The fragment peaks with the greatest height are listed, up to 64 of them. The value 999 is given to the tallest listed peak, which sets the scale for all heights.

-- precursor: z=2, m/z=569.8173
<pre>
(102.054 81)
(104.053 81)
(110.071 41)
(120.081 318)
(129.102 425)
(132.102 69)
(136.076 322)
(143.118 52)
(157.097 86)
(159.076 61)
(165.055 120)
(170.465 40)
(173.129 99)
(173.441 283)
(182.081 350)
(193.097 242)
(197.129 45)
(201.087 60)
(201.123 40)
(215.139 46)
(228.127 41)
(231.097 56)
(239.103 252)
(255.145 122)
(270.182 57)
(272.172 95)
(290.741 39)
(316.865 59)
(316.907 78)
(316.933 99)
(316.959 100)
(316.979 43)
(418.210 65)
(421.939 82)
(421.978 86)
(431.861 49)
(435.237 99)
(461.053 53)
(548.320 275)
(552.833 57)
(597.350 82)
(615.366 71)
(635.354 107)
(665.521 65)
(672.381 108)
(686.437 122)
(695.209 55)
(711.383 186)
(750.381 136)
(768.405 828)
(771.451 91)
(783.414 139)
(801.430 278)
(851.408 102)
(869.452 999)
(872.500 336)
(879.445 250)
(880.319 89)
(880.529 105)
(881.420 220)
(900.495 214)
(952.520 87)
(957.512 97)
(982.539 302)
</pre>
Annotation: 272.172: y2 +PR | 435.237: y3 +Y | 548.320: y4 +I | 711.383: y5 +Y | 768.405: y6 +G | 869.452: y7 +T | 982.539: y8 +L | 157.097: b2 +GV | 270.182: b3 +L | 255.145: y2-NH3 | 418.210: y3-NH3 | 129.102: a2 | 136.076: immonium Y
Shortlist: {"GVLTGYIYPR": 0.99}
PTMs: none; Molecular formula: C54H83N13O14; Cleavages seen: 7 of 9; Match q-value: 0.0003; Neutral mass: 1137.620 Da

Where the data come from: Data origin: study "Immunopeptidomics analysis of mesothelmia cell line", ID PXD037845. Sample from Homo sapiens. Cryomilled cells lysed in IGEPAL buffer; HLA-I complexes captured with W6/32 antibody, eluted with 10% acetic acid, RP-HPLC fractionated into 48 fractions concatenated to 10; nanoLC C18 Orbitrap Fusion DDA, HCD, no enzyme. No protease step here; the peptides were measured undigested. Run on Orbitrap Fusion.